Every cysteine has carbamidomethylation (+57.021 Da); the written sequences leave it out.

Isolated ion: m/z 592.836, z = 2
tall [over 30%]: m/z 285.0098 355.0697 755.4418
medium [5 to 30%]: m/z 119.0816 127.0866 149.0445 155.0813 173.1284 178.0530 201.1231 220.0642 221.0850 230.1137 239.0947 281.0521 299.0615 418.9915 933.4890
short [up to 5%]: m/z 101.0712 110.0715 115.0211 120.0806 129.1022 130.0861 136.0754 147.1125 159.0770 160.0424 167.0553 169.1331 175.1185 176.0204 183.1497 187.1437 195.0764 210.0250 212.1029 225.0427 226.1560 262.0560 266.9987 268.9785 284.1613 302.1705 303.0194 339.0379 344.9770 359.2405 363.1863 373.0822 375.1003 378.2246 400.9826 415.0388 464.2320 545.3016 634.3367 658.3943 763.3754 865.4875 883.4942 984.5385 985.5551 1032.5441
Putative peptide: SITQPLGEALR (50%) / SITQPIGEALR (50%)
Measured neutral mass: 1183.657 Da
Peak identities under the best match: 175.1185 [y1]; 359.2405 [y3]; 545.3016 [y5]; 658.3943 [y6]; 755.4418 [y7]; 378.2246 [y7^2+]; 883.4942 [y8]; 984.5385 [y9]; 201.1231 [b2]; 302.1705 [b3]; 865.4875 [y8-H2O]; 284.1613 [b3-H2O]; 173.1284 [a2]; 101.0712 [imm Q]

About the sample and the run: The proteins had been digested by trypsin. These spectra were measured on Orbitrap Fusion. These are deconvoluted peaks, so an ion of higher charge, the precursor included, can appear at its 1+ m/z.